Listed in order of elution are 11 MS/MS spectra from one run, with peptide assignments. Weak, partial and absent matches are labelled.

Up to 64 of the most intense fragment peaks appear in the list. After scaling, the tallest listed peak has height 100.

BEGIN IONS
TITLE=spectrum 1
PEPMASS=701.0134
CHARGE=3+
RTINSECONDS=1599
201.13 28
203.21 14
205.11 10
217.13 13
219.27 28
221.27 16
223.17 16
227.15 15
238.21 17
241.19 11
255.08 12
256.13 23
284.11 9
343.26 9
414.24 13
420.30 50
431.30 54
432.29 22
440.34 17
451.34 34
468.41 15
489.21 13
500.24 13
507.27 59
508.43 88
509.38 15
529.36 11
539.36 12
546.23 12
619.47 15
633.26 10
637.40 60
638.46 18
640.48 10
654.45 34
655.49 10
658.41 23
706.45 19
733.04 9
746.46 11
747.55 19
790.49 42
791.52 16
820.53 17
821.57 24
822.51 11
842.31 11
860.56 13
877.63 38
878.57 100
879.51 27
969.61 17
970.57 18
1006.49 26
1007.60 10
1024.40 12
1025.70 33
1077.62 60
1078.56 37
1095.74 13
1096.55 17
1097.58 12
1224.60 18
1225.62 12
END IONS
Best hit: [iTRAQ8plex]-DSPGETDAFGNS[Dehydrated]EGK[iTRAQ8plex] (prob. 85%) / something unlisted (prob. 15%)
Share of listed intensity explained: 45% | From protein: Glutaminase kidney isoform, mitochondrial (Gls, P13264)
Fragment annotation:
m/z 451.34: y1
m/z 508.43: y2
m/z 637.40: y3
m/z 706.45: y4
m/z 820.53: y5
m/z 877.63: y6
m/z 1095.74: y8
m/z 420.30: b1
m/z 507.27: b2
m/z 790.49: b5
m/z 1006.49: b7
m/z 1077.62: b8
m/z 1224.60: b9
m/z 733.04: b12²⁺
m/z 539.36: b8²⁺ or y8-H2O²⁺
m/z 509.38: y2 13C
m/z 638.46: y3 13C
m/z 791.52: b5 13C
m/z 1007.60: b7 13C
m/z 1078.56: b8 13C
m/z 1225.62: b9 13C

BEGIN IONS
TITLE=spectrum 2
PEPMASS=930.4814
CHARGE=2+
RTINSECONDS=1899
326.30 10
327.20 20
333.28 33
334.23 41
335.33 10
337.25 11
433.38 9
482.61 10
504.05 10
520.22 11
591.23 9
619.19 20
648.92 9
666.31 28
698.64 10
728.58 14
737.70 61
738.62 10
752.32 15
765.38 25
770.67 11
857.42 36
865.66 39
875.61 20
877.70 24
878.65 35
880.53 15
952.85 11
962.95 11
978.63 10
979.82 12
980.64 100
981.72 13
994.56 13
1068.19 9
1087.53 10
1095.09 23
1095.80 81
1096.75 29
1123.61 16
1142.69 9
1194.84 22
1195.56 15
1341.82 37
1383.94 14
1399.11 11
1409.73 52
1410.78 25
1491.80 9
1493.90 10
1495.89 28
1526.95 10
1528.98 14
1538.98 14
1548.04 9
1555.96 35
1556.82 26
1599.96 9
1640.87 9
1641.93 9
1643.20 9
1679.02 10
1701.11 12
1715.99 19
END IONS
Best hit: [iTRAQ8plex]-K[iTRAQ8plex]QN[Deamidated]DVFGEADQ (prob. 98%)
Share of listed intensity explained: 43% | From protein: Rab GDP dissociation inhibitor alpha (Gdi1, P50398)
Fragment annotation:
m/z 333.28: y3
m/z 666.31: y6
m/z 765.38: y7
m/z 880.53: y8
m/z 1123.61: y10
m/z 737.70: b1
m/z 865.66: b2
m/z 980.64: b3
m/z 1095.80: b4
m/z 1194.84: b5
m/z 1341.82: b6
m/z 857.42: b10²⁺
m/z 952.85: a3
m/z 738.62: b1 13C
m/z 981.72: b3 13C
m/z 1096.75: b4 13C

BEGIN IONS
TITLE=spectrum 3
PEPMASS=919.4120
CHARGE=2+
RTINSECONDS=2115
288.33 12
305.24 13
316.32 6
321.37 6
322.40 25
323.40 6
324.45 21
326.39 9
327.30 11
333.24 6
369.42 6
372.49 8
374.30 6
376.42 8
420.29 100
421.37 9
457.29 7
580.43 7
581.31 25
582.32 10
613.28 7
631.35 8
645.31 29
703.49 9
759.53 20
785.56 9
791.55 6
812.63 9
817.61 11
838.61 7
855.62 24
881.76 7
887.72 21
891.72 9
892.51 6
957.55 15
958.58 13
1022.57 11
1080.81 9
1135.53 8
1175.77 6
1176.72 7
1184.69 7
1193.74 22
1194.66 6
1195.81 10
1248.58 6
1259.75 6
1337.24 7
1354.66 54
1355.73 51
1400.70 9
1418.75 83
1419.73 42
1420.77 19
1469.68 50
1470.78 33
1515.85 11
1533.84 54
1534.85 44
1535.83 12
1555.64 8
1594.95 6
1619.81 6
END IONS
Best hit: [iTRAQ8plex]-N[Deamidated]GLLNC[Carbamidomethyl]TDC[Carbamidomethyl]YM[Oxidation]R (prob. 99%)
Share of listed intensity explained: 35% | From protein: LIM and calponin homology domains 1 (Limch1, A0A8I5XVC5)
Fragment annotation:
m/z 322.40: y2
m/z 645.31: y4
m/z 1135.53: y8
m/z 1248.58: y9
m/z 1418.75: y11
m/z 420.29: b1
m/z 703.49: b4
m/z 817.61: b5
m/z 1193.74: b8
m/z 305.24: y2-NH3
m/z 1400.70: y11-H2O
m/z 1175.77: b8-H2O
m/z 1176.72: b8-NH3
m/z 421.37: b1 13C
m/z 1194.66: b8 13C
m/z 1419.73: y11 13C

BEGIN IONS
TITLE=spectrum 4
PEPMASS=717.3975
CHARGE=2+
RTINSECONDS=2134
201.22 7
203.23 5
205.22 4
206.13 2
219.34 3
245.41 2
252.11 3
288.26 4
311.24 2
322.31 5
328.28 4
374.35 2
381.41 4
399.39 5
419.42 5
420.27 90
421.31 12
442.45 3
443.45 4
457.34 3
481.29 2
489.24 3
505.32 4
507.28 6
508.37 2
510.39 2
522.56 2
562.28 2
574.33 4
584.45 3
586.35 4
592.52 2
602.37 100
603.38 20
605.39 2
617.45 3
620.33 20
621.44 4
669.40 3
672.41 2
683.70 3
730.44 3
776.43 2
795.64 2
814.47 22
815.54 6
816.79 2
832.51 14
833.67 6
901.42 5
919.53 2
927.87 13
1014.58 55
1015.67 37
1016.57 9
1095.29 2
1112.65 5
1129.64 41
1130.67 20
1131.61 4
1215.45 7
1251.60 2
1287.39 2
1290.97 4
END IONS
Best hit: [iTRAQ8plex]-N[Deamidated]SLPDSVQIR (prob. 98%)
Share of listed intensity explained: 71% | From protein: Eukaryotic translation initiation factor 6 (Eif6, Q3KRD8)
Fragment annotation:
m/z 288.26: y2
m/z 602.37: y5
m/z 814.47: y7
m/z 1014.58: y9
m/z 420.27: b1
m/z 507.28: b2
m/z 620.33: b3
m/z 832.51: b5
m/z 919.53: b6
m/z 584.45: y5-H2O
m/z 489.24: b2-H2O
m/z 901.42: b6-H2O
m/z 1129.64: b8-NH3
m/z 592.52: a3
m/z 421.31: b1 13C
m/z 508.37: b2 13C
m/z 621.44: b3 13C
m/z 833.67: b5 13C
m/z 1015.67: y9 13C
m/z 1130.67: b8-NH3 13C

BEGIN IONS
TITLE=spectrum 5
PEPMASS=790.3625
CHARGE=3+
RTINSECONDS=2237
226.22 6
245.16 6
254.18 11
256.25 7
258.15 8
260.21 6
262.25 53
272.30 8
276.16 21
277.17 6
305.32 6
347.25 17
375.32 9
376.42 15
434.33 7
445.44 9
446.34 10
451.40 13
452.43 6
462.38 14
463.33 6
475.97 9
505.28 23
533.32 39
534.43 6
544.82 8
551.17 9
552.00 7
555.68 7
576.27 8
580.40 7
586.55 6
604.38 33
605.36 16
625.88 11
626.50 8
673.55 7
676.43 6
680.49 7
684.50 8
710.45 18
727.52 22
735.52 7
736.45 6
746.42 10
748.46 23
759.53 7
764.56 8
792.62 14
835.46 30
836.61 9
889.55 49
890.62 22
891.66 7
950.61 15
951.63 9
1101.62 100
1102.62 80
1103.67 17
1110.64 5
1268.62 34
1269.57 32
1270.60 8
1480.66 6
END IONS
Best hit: [iTRAQ8plex]-AEVC[Carbamidomethyl]ADC[Carbamidomethyl]SAPDP[Oxidation]GWASISR (prob. 45%) / [iTRAQ8plex]-AEVC[Carbamidomethyl]ADC[Carbamidomethyl]SAPDPGW[Oxidation]ASISR (prob. 45%)
These differ only in where the modification sits.
From protein: ARF GTPase-activating protein GIT1 (Git1, Q9Z272)
Fragment annotation under the best match:
m/z 262.25: y2
m/z 375.32: y3
m/z 462.38: y4
m/z 533.32: y5
m/z 889.55: y8
m/z 1101.62: y10
m/z 551.17: y10²⁺
m/z 710.45: y13²⁺
m/z 376.42: b1
m/z 505.28: b2
m/z 604.38: b3
m/z 764.56: b4
m/z 835.46: b5
m/z 950.61: b6
m/z 475.97: b6²⁺
m/z 1110.64: b7
m/z 1268.62: b9
m/z 1480.66: b11
m/z 245.16: y2-NH3
m/z 586.55: b3-H2O
m/z 746.42: b4-H2O
m/z 625.88: b9-H2O²⁺
m/z 445.44: y8²⁺ or y4-NH3
m/z 534.43: y5 13C
m/z 605.36: b3 13C
m/z 836.61: b5 13C
m/z 890.62: y8 13C
m/z 951.63: b6 13C
m/z 1102.62: y10 13C
m/z 1269.57: b9 13C

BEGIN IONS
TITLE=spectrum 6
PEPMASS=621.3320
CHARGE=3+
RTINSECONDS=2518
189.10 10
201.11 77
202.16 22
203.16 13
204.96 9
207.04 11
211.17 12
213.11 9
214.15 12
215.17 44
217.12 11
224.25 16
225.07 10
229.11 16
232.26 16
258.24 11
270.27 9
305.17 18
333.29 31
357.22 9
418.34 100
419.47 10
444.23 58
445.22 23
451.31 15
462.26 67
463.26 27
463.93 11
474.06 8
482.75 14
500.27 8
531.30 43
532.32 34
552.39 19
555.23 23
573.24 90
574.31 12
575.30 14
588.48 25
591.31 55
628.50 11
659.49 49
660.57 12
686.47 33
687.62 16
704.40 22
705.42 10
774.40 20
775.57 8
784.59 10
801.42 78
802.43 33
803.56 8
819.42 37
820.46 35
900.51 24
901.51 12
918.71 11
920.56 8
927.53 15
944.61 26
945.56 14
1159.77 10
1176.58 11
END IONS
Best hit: unknown

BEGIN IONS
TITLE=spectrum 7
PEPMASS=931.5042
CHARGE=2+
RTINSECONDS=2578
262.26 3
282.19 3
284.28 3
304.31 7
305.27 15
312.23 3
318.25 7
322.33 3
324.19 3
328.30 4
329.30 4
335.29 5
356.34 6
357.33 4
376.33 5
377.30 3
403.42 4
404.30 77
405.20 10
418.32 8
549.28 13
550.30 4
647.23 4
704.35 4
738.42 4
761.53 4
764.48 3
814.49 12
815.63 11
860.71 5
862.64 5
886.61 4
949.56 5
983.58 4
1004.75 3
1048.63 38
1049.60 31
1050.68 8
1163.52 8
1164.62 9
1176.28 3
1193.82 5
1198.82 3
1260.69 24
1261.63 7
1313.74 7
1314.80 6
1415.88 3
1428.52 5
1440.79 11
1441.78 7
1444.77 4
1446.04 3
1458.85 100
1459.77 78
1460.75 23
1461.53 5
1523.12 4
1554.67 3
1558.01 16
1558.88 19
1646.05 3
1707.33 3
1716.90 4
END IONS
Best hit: [iTRAQ8plex]-VPTPN[Deamidated]VSVVDLTC[Carbamidomethyl]R (prob. 99%)
Share of listed intensity explained: 65%
Fragment annotation:
m/z 335.29: y2
m/z 549.28: y4
m/z 949.56: y8
m/z 1048.63: y9
m/z 1163.52: y10
m/z 1260.69: y11
m/z 1458.85: y13
m/z 404.30: b1
m/z 814.49: b5
m/z 1198.82: b9
m/z 1313.74: b10
m/z 647.23: y5-NH3
m/z 1440.79: y13-H2O
m/z 983.58: b7-NH3
m/z 376.33: a1
m/z 405.20: b1 13C
m/z 550.30: y4 13C
m/z 1049.60: y9 13C
m/z 1261.63: y11 13C
m/z 1314.80: b10 13C
m/z 1459.77: y13 13C

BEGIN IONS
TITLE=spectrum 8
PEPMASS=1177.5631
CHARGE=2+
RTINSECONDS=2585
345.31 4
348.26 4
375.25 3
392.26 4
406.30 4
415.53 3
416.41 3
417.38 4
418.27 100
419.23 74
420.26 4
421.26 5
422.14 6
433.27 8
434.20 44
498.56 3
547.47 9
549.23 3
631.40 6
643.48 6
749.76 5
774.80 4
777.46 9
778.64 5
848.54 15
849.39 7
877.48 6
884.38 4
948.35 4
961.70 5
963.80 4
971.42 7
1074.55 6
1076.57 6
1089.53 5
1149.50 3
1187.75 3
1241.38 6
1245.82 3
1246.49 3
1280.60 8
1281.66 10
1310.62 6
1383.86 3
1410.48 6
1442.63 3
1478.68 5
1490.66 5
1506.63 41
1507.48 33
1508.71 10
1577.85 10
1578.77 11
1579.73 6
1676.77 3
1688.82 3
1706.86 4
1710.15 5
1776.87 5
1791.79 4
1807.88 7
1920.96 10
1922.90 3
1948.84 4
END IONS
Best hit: [iTRAQ8plex]-ELTEAPELPVSC[Carbamidomethyl]EW[Dioxidation]DSR (prob. 70%) / something unlisted (prob. 30%)
Fragment annotation:
m/z 884.38: y6
m/z 971.42: y7
m/z 1280.60: y10
m/z 1506.63: y12
m/z 1577.85: y13
m/z 1706.86: y14
m/z 1807.88: y15
m/z 1920.96: y16
m/z 434.20: b1
m/z 547.47: b2
m/z 777.46: b4
m/z 848.54: b5
m/z 1074.55: b7
m/z 1187.75: b8
m/z 1383.86: b10
m/z 1149.50: y9-H2O
m/z 1688.82: y14-H2O
m/z 631.40: b3-NH3
m/z 406.30: a1
m/z 778.64: b4 13C
m/z 849.39: b5 13C
m/z 1507.48: y12 13C
m/z 1578.77: y13 13C

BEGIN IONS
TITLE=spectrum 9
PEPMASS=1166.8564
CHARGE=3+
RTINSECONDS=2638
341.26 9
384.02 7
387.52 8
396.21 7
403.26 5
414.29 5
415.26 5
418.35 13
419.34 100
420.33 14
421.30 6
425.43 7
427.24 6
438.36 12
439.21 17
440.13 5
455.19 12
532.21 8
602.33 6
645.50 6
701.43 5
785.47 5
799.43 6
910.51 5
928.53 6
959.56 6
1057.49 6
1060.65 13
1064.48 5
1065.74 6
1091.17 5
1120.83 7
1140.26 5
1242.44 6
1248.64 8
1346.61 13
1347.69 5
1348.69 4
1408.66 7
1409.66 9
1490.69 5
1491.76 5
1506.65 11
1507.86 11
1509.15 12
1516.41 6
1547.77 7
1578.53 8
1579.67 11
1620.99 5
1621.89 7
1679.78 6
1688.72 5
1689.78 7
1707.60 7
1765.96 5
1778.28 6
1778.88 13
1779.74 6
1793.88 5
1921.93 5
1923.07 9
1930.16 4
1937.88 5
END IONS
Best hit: [iTRAQ8plex]-NIIEATHM[Oxidation]YDNVAEAC[Carbamidomethyl]STTEEVFNS[Phospho]PR (prob. 90%) / [iTRAQ8plex]-NIIEATH[Oxidation]MYDNVAEAC[Carbamidomethyl]STTEEVFNS[Phospho]PR (prob. 5%)
These differ only in where the modification sits.
Share of listed intensity explained: 56%
Fragment annotation under the best match:
m/z 439.21: y3
m/z 799.43: y6
m/z 1057.49: y8
m/z 1346.61: y11
m/z 1506.65: y12
m/z 419.34: b1
m/z 645.50: b3
m/z 1921.93: b14
m/z 1120.83: b17²⁺
m/z 341.26: y3-H3PO4
m/z 455.19: y4-H3PO4
m/z 602.33: y5-H3PO4
m/z 701.43: y6-H3PO4
m/z 910.51: y7-H2O
m/z 959.56: y8-H3PO4
m/z 1060.65: y9-H3PO4
m/z 1248.64: y11-H3PO4
m/z 1408.66: y12-H3PO4
m/z 1688.72: y14-H2O
m/z 1689.78: y14-NH3
m/z 1679.78: y15-H3PO4
m/z 1778.88: y16-H3PO4
m/z 1065.74: b7-H2O
m/z 1490.69: b10-H2O
m/z 420.33: b1 13C
m/z 440.13: y3 13C
m/z 1347.69: y11 13C
m/z 1779.74: y16-H3PO4 13C

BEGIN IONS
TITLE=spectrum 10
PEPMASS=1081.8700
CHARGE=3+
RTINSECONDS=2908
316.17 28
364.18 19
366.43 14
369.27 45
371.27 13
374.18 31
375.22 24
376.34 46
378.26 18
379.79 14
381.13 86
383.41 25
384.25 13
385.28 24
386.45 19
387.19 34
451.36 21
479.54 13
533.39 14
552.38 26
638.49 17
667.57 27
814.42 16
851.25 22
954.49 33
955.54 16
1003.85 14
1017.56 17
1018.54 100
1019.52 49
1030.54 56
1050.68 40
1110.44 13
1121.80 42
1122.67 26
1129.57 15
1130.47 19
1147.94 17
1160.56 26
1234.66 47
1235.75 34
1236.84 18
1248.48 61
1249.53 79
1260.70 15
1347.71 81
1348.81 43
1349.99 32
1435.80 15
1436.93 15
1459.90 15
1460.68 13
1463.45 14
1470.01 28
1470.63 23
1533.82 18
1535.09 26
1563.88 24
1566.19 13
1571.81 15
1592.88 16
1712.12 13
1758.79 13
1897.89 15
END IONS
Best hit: [iTRAQ8plex]-YGLPDSLAILSEM[Oxidation]GEVTEGMM[Dioxidation]DTK[iTRAQ8plex] (prob. 45%) / [iTRAQ8plex]-YGLPDSLAILSEM[Oxidation]GEVTEGM[Dioxidation]MDTK[iTRAQ8plex] (prob. 40%)
These differ only in where the modification sits.
From protein: PAT complex subunit CCDC47 (Ccdc47, Q5U2X6)
Fragment annotation under the best match:
m/z 451.36: y1
m/z 552.38: y2
m/z 667.57: y3
m/z 1018.54: y6
m/z 1248.48: y8
m/z 1347.71: y9
m/z 1533.82: y11
m/z 638.49: b3
m/z 1050.68: b7
m/z 1121.80: b8
m/z 1234.66: b9
m/z 1563.88: b12
m/z 1129.57: y7-H2O
m/z 1130.47: y7-NH3
m/z 1019.52: y6 13C
m/z 1122.67: b8 13C
m/z 1235.75: b9 13C
m/z 1348.81: y9 13C

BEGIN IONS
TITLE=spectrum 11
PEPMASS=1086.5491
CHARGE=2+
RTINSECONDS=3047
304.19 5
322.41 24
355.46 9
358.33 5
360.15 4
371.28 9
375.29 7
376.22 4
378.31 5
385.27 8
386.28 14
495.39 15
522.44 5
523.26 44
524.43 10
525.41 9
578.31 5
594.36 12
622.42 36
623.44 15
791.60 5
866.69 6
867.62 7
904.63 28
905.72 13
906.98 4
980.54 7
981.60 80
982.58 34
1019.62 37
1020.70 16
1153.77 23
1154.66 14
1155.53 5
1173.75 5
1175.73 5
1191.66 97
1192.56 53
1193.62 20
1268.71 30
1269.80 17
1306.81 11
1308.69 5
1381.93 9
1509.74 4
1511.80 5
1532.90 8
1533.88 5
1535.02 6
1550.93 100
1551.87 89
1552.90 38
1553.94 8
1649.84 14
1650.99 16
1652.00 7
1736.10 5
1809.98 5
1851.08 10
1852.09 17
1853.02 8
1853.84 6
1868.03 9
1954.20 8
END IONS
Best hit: [iTRAQ8plex]-W[Dioxidation]VPFDGDDIQLEFVR (prob. 90%)
Share of listed intensity explained: 73%
Fragment annotation:
m/z 791.60: y6
m/z 904.63: y7
m/z 1019.62: y8
m/z 1191.66: y10
m/z 1306.81: y11
m/z 1550.93: y13
m/z 1649.84: y14
m/z 523.26: b1
m/z 622.42: b2
m/z 866.69: b4
m/z 981.60: b5
m/z 1153.77: b7
m/z 1268.71: b8
m/z 1381.93: b9
m/z 1509.74: b10
m/z 1173.75: y10-H2O
m/z 1532.90: y13-H2O
m/z 495.39: a1
m/z 594.36: a2
m/z 524.43: b1 13C
m/z 623.44: b2 13C
m/z 905.72: y7 13C
m/z 982.58: b5 13C
m/z 1020.70: y8 13C
m/z 1154.66: b7 13C
m/z 1192.56: y10 13C
m/z 1269.80: b8 13C
m/z 1551.87: y13 13C
m/z 1650.99: y14 13C

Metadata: The sample was obtained from Rattus rattus. Conditions of this sample: material: INS-1E insulinoma cells; strain: INS-1E. Cleavage enzyme: trypsin. Precursors were fragmented using CID; instrument: LTQ Orbitrap Velos. Fragments were measured at unit resolution, so match them within 0.5 m/z.